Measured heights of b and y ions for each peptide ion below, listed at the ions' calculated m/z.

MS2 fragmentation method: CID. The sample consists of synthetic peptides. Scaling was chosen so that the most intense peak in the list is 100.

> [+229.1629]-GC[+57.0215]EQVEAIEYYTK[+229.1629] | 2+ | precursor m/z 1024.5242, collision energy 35
376.276   14% [y1];
447.222   7% [b2];
477.323   30% [y2];
576.265   19% [b3];
623.332   2% [y8++];
640.387   34% [y3];
704.323   40% [b4];
803.450   87% [y4];
932.493   100% [y5];
1003.472   53% [b7];
1045.577   18% [y6];
1116.556   82% [b8];
1245.598   91% [b9];
1344.725   14% [y9];
1408.662   22% [b10];
1472.783   14% [y10];
1571.725   12% [b11];
1601.826   2% [y11];
1672.773   6% [b12];
1761.857   5% [y12]

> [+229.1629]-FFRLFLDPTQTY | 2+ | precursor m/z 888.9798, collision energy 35
377.239   2% [b1];
411.187   2% [y3];
524.307   2% [b2];
527.326   3% [b6++];
584.839   100% [b7++];
609.288   19% [y5];
627.330   2% [y10++];
633.366   1% [b8++];
680.408   5% [b3];
683.890   6% [b9++];
700.864   3% [y11++];
724.315   5% [y6];
747.919   20% [b10++];
793.492   10% [b4];
798.443   21% [b11++];
837.399   4% [y7];
940.561   4% [b5];
984.467   1% [y8];
1053.645   7% [b6];
1097.551   2% [y9];
1168.672   70% [b7];
1253.652   1% [y10];
1366.772   2% [b9];
1400.721   2% [y11];
1494.831   1% [b10]

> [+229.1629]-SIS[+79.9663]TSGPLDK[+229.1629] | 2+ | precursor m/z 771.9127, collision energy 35
317.202   8% [b1];
376.276   100% [y1];
423.250   1% [y6++];
430.286   12% [b2];
473.774   15% [y7++];
491.303   14% [y2];
557.273   2% [y8++];
597.285   4% [b3];
604.387   1% [y3];
613.815   2% [y9++];
698.332   7% [b4];
701.440   34% [y4];
758.461   30% [y5];
785.364   4% [b5];
842.386   9% [b6];
845.493   20% [y6];
939.439   1% [b7];
946.541   44% [y7];
1052.523   8% [b8];
1113.539   8% [y8];
1167.550   50% [b9];
1226.623   2% [y9]

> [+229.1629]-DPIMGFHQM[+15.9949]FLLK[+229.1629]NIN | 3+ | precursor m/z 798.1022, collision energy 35
345.197   40% [b1];
472.311   5% [y6++];
514.265   30% [b7++];
555.334   10% [b3];
578.295   100% [b8++];
619.362   3% [y8++];
651.812   68% [b9++];
683.392   8% [y9++];
686.374   20% [b4];
717.446   80% [y4];
725.346   78% [b10++];
743.396   33% [b5];
751.921   18% [y10++];
781.888   65% [b11++];
825.455   5% [y11++];
830.530   50% [y5];
838.431   35% [b12++];
853.966   5% [y12++];
890.464   63% [b6];
919.486   3% [y13++];
943.614   30% [y6];
976.028   5% [y14++];
1017.059   18% [b13++];
1024.555   40% [y15++];
1027.523   43% [b7];
1074.081   18% [b14++];
1090.682   30% [y7];
1155.582   3% [b8];
1237.718   15% [y8];
1302.617   3% [b9];
1365.776   8% [y9]

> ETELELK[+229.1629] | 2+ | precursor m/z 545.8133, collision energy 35
231.098   1% [b2];
360.140   4% [b3];
366.247   2% [y4++];
376.276   55% [y1];
430.768   4% [y5++];
473.224   6% [b4];
481.292   1% [y6++];
489.360   100% [y2];
602.267   18% [b5];
618.402   27% [y3];
715.351   14% [b6];
731.486   8% [y4];
860.529   2% [y5]

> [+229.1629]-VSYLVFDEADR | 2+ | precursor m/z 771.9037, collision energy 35
290.146   1% [y2];
329.239   21% [b1];
361.183   17% [y3];
376.664   2% [y6++];
416.271   13% [b2];
490.226   87% [y4];
579.334   23% [b3];
605.253   8% [y5];
692.418   47% [b4];
752.321   16% [y6];
791.486   46% [b5];
851.389   19% [y7];
938.555   18% [b6];
964.473   18% [y8];
1053.582   100% [b7];
1127.537   14% [y9];
1182.624   22% [b8];
1214.569   55% [y10];
1253.661   6% [b9];
1368.688   50% [b10]